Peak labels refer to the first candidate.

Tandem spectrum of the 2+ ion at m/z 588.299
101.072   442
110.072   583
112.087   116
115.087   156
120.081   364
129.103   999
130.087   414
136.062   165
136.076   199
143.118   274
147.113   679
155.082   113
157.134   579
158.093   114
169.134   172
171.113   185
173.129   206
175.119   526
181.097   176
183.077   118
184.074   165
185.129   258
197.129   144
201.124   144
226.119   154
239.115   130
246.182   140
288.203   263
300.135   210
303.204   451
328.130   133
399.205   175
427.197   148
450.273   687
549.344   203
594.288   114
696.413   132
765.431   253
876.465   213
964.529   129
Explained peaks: 147.113 (y1 +K); 246.182 (y2 +V); 303.204 (y3 +G); 450.273 (y4 +F); 549.344 (y5 +V); 696.413 (y6 +F); 185.129 (b2 +LA); 129.103 (y1-H2O); 130.087 (y1-NH3); 765.431 (y7-H3PO4); 964.529 (y9-H3PO4); 157.134 (a2); 101.072 (Imm-Q); 120.081 (Imm-F)
Suggested sequence: LAQS(ph)FVFGVK [secure, 99%]
Share of listed intensity explained: 53%
Backbone bonds with an ion: 7 of 9
Source protein: UDP-galactopyranose mutase (NCU01824, Q1K582)
Protein positions: 495-504
Observed mass: 1174.583 Da

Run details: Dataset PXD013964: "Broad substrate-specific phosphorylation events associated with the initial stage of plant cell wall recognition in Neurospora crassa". The sample originates from Neurospora crassa. Sample conditions: strain: FGSC 2489; genotype: wild type; medium: Vogel's salts, pre-grown on 2% sucrose; treatment: D-xylose; dose: 2 mM; time: 2 minute; extract: IMAC phosphopeptide enrichment. Protease used: trypsin. Instrument: Q Exactive.